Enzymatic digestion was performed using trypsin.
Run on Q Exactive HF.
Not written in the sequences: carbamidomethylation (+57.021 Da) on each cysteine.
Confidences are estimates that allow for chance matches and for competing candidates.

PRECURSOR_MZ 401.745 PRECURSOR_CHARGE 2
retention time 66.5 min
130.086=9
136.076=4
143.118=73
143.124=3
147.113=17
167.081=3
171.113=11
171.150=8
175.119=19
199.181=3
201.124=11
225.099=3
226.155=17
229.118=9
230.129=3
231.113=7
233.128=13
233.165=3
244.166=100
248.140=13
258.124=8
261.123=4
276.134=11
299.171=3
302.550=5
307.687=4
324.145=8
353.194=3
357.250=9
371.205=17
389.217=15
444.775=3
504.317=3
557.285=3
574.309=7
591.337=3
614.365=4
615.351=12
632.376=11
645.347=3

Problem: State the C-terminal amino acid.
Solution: Lysine, K.

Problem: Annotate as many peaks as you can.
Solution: {"147.113": "y1+ +K", "244.166": "y2+ +P", "357.250": "y3+ +L", "504.317": "y4+ +F", "632.376": "y5+ +Q", "171.113": "b2+ +GL", "299.171": "b3+ +Q", "130.086": "y1-NH3+", "226.155": "y2-H2O+", "615.351": "y5-NH3+", "143.118": "a2+", "248.140": "internal QF-CO", "276.134": "internal QF", "389.217": "internal LQF"}

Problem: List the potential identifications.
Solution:
#1 GLQFLPK - 99%

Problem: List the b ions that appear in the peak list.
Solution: b2 and b3.